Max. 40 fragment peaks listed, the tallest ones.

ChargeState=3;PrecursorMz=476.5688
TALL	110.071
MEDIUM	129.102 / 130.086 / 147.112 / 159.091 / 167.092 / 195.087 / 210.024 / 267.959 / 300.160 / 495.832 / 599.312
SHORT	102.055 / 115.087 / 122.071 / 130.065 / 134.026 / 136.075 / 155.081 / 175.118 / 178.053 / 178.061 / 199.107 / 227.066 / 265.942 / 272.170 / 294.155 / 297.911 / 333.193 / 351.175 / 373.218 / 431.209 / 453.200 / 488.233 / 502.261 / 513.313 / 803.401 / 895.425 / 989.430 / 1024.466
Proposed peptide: GHGVHHGVNEAWK
Chance of being right: 0.99
Modified residues: none
Explained intensity: 53%
Bonds covered: 8 of 12
Neutral mass: 1426.685 Da
Specificity: one end was not made by the enzyme
Residues whose order the peaks leave open: G1-H2, G3-V4, G7-N9
Assigned peaks: 147.112: y1; 333.193: y2; 803.401: y7; 195.087: b2; 351.175: b4; 488.233: b5; 895.425: b9; 1024.466: b10; 129.102: y1-H2O; 130.086: y1-NH3; 167.092: a2; 294.155: int HGV; 102.055: Imm-E; 110.071: Imm-H; 159.091: Imm-W

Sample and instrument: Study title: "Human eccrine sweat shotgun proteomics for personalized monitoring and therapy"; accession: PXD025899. Species sampled: Homo sapiens. Experimental condition: material: eccrine sweat; clinical group: healthy. enzyme=trypsin. These spectra were measured on Q Exactive Plus. These are deconvoluted peaks, so an ion of higher charge, the precursor included, can appear at its 1+ m/z.